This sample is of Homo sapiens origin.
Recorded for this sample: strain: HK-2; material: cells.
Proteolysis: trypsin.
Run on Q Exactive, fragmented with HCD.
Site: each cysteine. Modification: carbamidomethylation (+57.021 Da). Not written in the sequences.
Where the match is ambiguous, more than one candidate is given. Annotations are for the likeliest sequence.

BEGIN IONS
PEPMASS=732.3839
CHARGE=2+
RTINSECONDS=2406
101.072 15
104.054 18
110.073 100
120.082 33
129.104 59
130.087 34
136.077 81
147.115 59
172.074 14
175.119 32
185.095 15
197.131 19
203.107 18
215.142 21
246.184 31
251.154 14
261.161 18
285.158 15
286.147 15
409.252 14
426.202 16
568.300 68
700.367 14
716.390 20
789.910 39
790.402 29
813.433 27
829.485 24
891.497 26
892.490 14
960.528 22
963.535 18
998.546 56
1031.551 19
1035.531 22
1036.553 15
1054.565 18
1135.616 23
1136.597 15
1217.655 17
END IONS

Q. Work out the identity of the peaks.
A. y1 +K at 147.12, y2 +N at 261.16, y6 at 716.39, y7 +I at 829.49, y8 +M at 960.53, y9 +A at 1031.55, b2 +TT at 203.11, y1-H2O at 129.10, y1-NH3 at 130.09, b2-H2O at 185.10, b3-H2O at 286.15, immonium M at 104.05

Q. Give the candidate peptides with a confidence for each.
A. TTTEAMIEVNINK (0.99)

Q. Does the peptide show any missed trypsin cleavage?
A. None were missed.

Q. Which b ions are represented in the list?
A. b2.

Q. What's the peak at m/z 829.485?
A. The m/z 829.485 peak is y7, meaning the last 7 residues (IEVNINK), charge 1+.

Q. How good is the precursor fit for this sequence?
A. The theoretical m/z is 732.3741, which gives an error of +13.3 ppm.